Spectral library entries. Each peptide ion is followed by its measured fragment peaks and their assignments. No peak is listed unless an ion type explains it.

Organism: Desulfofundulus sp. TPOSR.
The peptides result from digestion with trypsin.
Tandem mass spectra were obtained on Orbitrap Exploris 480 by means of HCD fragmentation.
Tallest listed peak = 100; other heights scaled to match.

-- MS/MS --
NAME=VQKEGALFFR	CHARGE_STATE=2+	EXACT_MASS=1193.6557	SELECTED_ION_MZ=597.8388
967.542 | 100% (y8); 839.448 | 78% (y7);
175.120 | 57% (y1); 710.403 | 54% (y6);
120.082 | 36% (imm. F); 484.275 | 34% (y8^2);
101.072 | 33% (imm. Q); 228.136 | 32% (b2);
539.795 | 26% (y9-NH3^2); 539.301 | 20% (y9-H2O^2);
211.109 | 13% (b2-NH3); 102.055 | 12% (imm. E);
582.340 | 11% (y4); 469.256 | 10% (y3);
548.303 | 9% (y9^2); 242.152 | 8% (int. GAL);
475.763 | 7% (y8-NH3^2); 653.378 | 7% (y5)
Confidence: very strong

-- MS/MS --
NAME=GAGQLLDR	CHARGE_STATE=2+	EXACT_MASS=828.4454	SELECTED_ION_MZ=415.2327
516.317 | 100% (y4); 701.397 | 70% (y6);
403.233 | 56% (y3); 101.072 | 50% (a2);
129.067 | 43% (b2); 186.088 | 35% (b3);
175.120 | 25% (y1); 290.148 | 21% (y2);
644.377 | 14% (y5); 684.369 | 14% (y6-NH3);
627.347 | 13% (y5-NH3); 313.686 | 11% (y5-H2O^2);
342.688 | 7% (y6-NH3^2); 299.174 | 5% (int. GQL);
314.149 | 4% (b4); 273.122 | 4% (y2-NH3);
257.127 | 4% (int. AGQ); 158.094 | 4% (a3);
499.291 | 3% (y4-NH3); 297.122 | 3% (b4-NH3)
Confidence: very strong

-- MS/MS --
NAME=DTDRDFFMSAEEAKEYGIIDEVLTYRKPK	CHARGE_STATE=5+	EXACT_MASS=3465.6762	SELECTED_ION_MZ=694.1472
897.379 | 100% (b7); 120.081 | 99% (imm. F);
813.777 | 86% (y21^3); 750.308 | 64% (b6);
104.053 | 61% (imm. M); 624.854 | 51% (y10^2);
761.411 | 50% (y19^3 iso1); 681.399 | 48% (y11^2);
857.453 | 45% (y22^3); 784.758 | 32% (y20^3);
912.500 | 30% (y15^2); 761.080 | 28% (y19^3);
905.565 | 24% (y7); 1028.416 | 23% (b8);
129.103 | 23% (y1-H2O); 792.481 | 23% (y6);
766.450 | 22% (y13^2); 567.341 | 19% (y9^2);
977.055 | 18% (y16^2 iso1); 847.985 | 16% (y14^2);
1012.068 | 15% (y17^2); 244.167 | 15% (y2);
449.195 | 14% (b7^2); 675.054 | 14% (y17^3);
136.076 | 13% (imm. Y); 603.239 | 13% (b5);
976.548 | 13% (y16^2); 159.078 | 13% (int. SA);
502.820 | 12% (y8^2); 718.067 | 11% (y18^3);
131.082 | 11% (int. SA-CO); 722.310 | 9% (a6);
903.483 | 8% (y15-H2O^2); 691.431 | 8% (y5);
453.285 | 8% (y7^2); 102.056 | 7% (imm. E);
1248.708 | 7% (y10); 245.078 | 7% (int. DE);
330.132 | 7% (int. AEE); 488.208 | 7% (b4);
201.088 | 7% (int. AE)
Confidence: very strong

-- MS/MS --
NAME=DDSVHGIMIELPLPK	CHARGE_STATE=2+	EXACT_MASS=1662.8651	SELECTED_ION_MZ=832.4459
244.168 | 100% (y2); 129.103 | 52% (y1-H2O);
1210.598 | 44% (b11); 1097.491 | 42% (b10);
1420.722 | 37% (b13); 454.308 | 36% (y4);
1110.656 | 32% (y10); 624.362 | 31% (y11^2);
1247.707 | 27% (y11); 110.072 | 26% (imm. H);
554.221 | 23% (b5); 855.369 | 22% (b8);
226.155 | 22% (y2-H2O); 717.427 | 21% (y13^2);
611.243 | 18% (b6)
Confidence: very strong

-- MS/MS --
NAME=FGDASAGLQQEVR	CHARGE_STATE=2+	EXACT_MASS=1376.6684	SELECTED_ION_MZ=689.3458
829.456 | 100% (y7); 900.495 | 75% (y8);
120.081 | 72% (imm. F); 987.529 | 72% (y9);
320.127 | 52% (b3); 659.350 | 40% (y5);
1058.572 | 23% (y10); 175.121 | 19% (y1);
274.190 | 15% (y2); 363.167 | 15% (a4);
772.434 | 14% (y6); 1230.614 | 13% (y12);
391.164 | 12% (b4); 102.055 | 11% (imm. E);
460.188 | 11% (b5-H2O); 531.294 | 10% (y4);
205.099 | 9% (b2); 244.096 | 8% (int. GDA);
403.231 | 8% (y3); 1173.586 | 8% (y11);
159.078 | 6% (int. AS); 478.192 | 6% (b5);
331.128 | 6% (int. GDAS); 177.105 | 6% (a2)
Confidence: very strong